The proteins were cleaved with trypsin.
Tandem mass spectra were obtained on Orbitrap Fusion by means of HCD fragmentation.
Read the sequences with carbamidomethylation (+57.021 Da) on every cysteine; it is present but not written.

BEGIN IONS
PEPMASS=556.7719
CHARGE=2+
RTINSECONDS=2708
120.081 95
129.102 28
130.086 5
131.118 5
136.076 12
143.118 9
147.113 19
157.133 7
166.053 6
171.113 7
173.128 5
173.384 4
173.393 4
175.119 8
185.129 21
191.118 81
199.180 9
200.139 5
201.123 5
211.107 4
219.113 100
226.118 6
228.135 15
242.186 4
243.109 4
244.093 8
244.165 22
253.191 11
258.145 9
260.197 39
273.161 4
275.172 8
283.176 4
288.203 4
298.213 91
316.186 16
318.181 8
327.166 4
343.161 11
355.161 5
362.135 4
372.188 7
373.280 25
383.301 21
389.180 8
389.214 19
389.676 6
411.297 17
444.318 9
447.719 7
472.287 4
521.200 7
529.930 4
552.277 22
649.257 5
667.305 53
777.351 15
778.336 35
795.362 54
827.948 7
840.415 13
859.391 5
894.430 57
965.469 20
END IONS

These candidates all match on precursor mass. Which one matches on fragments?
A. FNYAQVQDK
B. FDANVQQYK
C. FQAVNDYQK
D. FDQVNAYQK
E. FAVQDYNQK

Option E: FAVQDYNQK. b and y ions matched: 2 for A, 2 for B, 4 for C, 3 for D and 11 for E.

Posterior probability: 99%
Fragment matches: y_1 +K (147.113) | y_2 +Q (275.172) | y_3 +N (389.214) | y_4 +Y (552.277) | y_5 +D (667.305) | y_6 +Q (795.362) | y_7 +V (894.430) | y_7(2+) (447.719) | y_8 +A (965.469) | b_2 +FA (219.113) | b_3 +V (318.181) | y_1-H2O (129.102) | y_1-NH3 (130.086) | y_2-NH3 (258.145) | y_3-NH3 (372.188) | y_6-H2O (777.351) | y_6-NH3 (778.336) | y_6-H2O(2+) (389.180) | a_2 (191.118) | internal-AV-CO (143.118) | internal-AV (171.113) | internal-VQ-CO (200.139) | internal-VQ (228.135) | internal-NQ (243.109) | internal-QD (244.093) | internal-VQD (343.161) | internal-QDYN (521.200) | imm(F) (120.081) | imm(Y) (136.076)